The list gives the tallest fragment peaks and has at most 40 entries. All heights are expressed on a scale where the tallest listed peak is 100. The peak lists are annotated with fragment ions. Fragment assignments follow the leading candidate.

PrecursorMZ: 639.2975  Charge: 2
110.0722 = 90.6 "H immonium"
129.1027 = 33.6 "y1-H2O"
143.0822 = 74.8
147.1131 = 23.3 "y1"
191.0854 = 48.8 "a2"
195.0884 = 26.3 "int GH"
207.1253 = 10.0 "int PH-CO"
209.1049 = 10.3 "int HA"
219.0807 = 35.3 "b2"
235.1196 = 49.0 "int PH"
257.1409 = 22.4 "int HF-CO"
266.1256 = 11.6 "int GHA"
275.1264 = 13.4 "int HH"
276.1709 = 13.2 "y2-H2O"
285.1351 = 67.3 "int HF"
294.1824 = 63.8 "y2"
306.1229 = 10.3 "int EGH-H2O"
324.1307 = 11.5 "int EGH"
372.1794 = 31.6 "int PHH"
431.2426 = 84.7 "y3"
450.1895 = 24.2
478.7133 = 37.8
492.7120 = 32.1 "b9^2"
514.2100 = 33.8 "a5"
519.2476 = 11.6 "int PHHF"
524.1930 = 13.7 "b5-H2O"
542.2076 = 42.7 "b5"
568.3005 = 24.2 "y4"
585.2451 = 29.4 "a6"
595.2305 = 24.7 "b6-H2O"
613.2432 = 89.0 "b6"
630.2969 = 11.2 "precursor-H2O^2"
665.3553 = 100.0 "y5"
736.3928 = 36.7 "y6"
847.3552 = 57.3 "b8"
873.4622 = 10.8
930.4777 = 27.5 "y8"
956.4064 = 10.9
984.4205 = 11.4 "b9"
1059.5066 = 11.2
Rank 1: SMEGHAPHHFK
Est. probability: 99%
Molecular formula: C56H80N18O15S | Theoretical neutral mass: 1276.5771 Da | Precursor mass error: +2.6 ppm | Share of listed intensity explained: 88% | Protein match: 2-phosphoxylose phosphatase 1 (PXYLP1, Q8TE99) | Precursor neutral mass: 1276.580 Da

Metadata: Species sampled: Homo sapiens. For digestion, trypsin was used. Note that fragmentation was by HCD.